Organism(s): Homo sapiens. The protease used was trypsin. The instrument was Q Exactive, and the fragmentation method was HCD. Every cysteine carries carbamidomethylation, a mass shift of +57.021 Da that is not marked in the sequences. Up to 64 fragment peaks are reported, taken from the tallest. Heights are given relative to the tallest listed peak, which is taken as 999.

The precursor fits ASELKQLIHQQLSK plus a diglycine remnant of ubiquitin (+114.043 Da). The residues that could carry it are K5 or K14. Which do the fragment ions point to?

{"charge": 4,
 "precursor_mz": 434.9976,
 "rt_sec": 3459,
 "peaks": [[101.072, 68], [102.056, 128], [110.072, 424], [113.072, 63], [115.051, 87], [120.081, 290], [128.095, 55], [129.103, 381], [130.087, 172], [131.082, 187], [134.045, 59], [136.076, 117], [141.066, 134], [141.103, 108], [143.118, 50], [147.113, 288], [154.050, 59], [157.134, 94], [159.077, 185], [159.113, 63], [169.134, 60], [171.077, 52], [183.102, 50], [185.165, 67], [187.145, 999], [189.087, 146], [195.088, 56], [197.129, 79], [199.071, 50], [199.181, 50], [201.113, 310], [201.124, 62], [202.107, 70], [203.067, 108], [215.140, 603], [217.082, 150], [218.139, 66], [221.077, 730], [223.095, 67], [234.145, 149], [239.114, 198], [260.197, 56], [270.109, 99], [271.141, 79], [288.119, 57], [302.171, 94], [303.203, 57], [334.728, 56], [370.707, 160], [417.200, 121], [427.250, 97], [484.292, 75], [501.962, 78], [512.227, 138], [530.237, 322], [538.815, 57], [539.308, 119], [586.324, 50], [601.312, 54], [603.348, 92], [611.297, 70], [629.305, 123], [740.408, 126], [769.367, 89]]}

The modification must be on K5, not on K14, to fit y1+ at 147.113, y2+ at 234.145 and y6++ at 370.707. K5 is the modified position, so the peptide reads ASELK[GG]QLIHQQLSK.

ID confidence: high
Assigned peaks: y1+ 147.11; y2+ 234.15; y5+ 603.35; y6+ 740.41; y6++ 370.71; y7++ 427.25; b2+ 159.08; b3+ 288.12; y1-H2O+ 129.10; y1-NH3+ 130.09; y5-NH3+ 586.32; y9-H2O++ 538.82; y9-NH3++ 539.31; b2-H2O+ 141.07; b3-H2O+ 270.11; a2+ 131.08; internal LK[GG]Q 484.29; imm(Q) 101.07; imm(E) 102.06; imm(H) 110.07